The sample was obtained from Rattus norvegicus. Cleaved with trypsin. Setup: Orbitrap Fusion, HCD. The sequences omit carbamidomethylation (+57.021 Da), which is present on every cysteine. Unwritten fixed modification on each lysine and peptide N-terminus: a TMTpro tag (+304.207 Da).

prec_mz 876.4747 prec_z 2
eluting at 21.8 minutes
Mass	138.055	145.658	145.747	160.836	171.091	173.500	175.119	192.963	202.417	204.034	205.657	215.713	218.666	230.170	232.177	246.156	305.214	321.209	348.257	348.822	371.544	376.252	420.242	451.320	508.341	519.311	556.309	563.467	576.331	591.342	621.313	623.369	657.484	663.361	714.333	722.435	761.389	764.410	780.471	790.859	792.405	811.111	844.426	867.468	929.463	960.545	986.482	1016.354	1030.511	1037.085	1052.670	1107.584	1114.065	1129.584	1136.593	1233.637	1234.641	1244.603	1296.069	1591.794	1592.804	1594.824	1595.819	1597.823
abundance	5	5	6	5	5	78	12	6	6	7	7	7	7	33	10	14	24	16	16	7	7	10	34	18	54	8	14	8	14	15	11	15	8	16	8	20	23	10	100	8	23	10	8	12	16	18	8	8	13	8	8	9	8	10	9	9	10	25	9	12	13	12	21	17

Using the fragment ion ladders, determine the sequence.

For the precursor at m/z 876.4747 in charge state 2+, the neutral mass is 1750.935 Da.

The y-ion series, read from the C-terminus, with a start of 19.018 (water plus a proton):
y1 451.320: +432.302 = K(+304.21)
y2 508.341: +57.021 = G
y3 623.369: +115.028 = D
y4 722.435: +99.066 = V
y6 960.545: +238.110 = a gap that could be H + T
y? 1233.637: +273.092 = a gap that could be S + W
Last y ion to MH+: 518.31 = a gap that could be D + V, after taking off the terminal +304.21

Series: b; read from: N-terminus; start: a proton (1.007):
b1 420.242: +419.235 = D with the terminal +304.21
b2 519.311: +99.069 = V
b3 576.331: +57.020 = G
b4 663.361: +87.030 = S
b5 792.405: +129.044 = E
b6 929.463: +137.058 = H
b7 1030.511: +101.048 = T
b8 1129.584: +99.073 = V
b9 1244.603: +115.019 = D
The whole peptide (MH+ - H2O) lies 489.33 above the last b ion, matching a gap that could be G + K(+304.21)

This spectrum was matched to DVGSEHTVDGK, which has a computed mass of 1750.935 Da.

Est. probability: 99%
Ion assignments:
508.34,y2
420.24,b1
1244.60,b9
305.21,intact tag
792.41,b5
722.44,y4
451.32,y1
960.55,y6
929.46,b6
663.36,b4
623.37,y3
576.33,b3
1030.51,b7
867.47,parent-H2O 2+
764.41,a5
1129.58,b8
1234.64,y9 iso1
1233.64,y9
519.31,b2